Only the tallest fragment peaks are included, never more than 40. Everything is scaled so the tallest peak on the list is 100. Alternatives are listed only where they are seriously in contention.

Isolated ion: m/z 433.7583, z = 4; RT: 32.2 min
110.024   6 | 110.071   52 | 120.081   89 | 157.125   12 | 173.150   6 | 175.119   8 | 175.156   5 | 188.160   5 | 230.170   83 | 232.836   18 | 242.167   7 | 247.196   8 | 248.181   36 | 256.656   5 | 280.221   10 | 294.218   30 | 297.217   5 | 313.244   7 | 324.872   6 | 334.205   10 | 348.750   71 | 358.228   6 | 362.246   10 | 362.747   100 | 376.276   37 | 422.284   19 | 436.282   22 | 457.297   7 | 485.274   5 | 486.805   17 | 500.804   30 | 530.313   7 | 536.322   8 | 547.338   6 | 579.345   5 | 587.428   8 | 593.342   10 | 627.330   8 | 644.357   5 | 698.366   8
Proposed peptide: [+229.1629]-K[+229.1629]HFEANNGK[+229.1629] - near certain
Formula: C69[13C]12H129N18[15N]3O20
Monoisotopic mass: 1731.0036 Da
Matched intensity: 63%
Bond coverage: 7 of 8
Source protein: Leucine--tRNA ligase, cytoplasmic (LARS1, Q9P2J5)
Organism: Homo sapiens
Matched peaks: y1 (376.28), y3 (547.34), b1 (587.43), b1 2+ (294.22), b2 2+ (362.75), b2 3+ (242.17), b3 2+ (436.28), b4 2+ (500.80), b4 3+ (334.21), b5 2+ (536.32), b6 2+ (593.34), y3-NH3 (530.31), y4-NH3 (644.36), immonium H (110.07), immonium F (120.08), whole tag (230.17)

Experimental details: Sample organism: Homo sapiens. For digestion, trypsin was used. Tandem mass spectra were obtained on LTQ Orbitrap by means of HCD fragmentation.